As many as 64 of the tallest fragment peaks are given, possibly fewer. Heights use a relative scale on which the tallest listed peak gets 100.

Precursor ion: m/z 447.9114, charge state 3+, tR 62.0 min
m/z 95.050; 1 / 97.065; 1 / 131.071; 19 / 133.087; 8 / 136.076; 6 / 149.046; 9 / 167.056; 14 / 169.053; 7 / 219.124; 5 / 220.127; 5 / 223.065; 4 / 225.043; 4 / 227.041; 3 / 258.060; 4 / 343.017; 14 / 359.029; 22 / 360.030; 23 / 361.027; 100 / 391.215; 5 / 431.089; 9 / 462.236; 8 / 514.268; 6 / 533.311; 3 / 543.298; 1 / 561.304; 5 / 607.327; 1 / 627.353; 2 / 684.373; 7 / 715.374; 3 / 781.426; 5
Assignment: KGFEVPGLYGFK
Estimated confidence: 99%
Protein match: Succinate dehydrogenase subunit 4, putative (PF3D7_1010300, Q8IJU2)
Residues: 12-23
Residues whose order the peaks leave open: G2-E4, Y9-K12
Fragment ions:
m/z 95.050; 1 = ? / 97.065; 1 = ? / 131.071; 19 = ? / 133.087; 8 = ? / 136.076; 6 = imm. Y / 149.046; 9 = ? / 167.056; 14 = ? / 169.053; 7 = ? / 219.124; 5 = ? / 220.127; 5 = ? / 223.065; 4 = ? / 225.043; 4 = ? / 227.041; 3 = ? / 258.060; 4 = ? / 343.017; 14 = ? / 359.029; 22 = ? / 360.030; 23 = ? / 361.027; 100 = ? / 391.215; 5 = y(7)^2 / 431.089; 9 = ? / 462.236; 8 = b(4) / 514.268; 6 = y(4) / 533.311; 3 = a(5) / 543.298; 1 = b(5)-H2O / 561.304; 5 = b(5) / 607.327; 1 = y(11)^2 / 627.353; 2 = y(5) / 684.373; 7 = y(6) / 715.374; 3 = b(7) / 781.426; 5 = y(7)

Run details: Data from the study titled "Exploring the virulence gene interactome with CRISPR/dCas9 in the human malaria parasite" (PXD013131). Species sampled: Plasmodium falciparum 3D7. The study identifies proteins associated with var virulence gene regulatory elements in Plasmodium falciparum by targeting a tagged, catalytically inactive Cas9 to var promoters or introns, cross-linking, and immunoprecipitating chromatin for label-free proteomics. A non-targeted dCas9 strain served as background control, with replicate immunoprecipitations per strain. Formaldehyde cross-linked ring-stage parasites, nuclear chromatin sonicated, anti-HA immunoprecipitation of dCas9-3HA, on-bead trypsin/LysC digestion, C18 StageTip desalting; nanoLC-MS/MS data-dependent label-free on Q Exactive HF-X. The sample: strain: 3D7. Digestion of the proteins employed trypsin. Mass spectrometer: Q Exactive HF-X. Fragmentation method: HCD.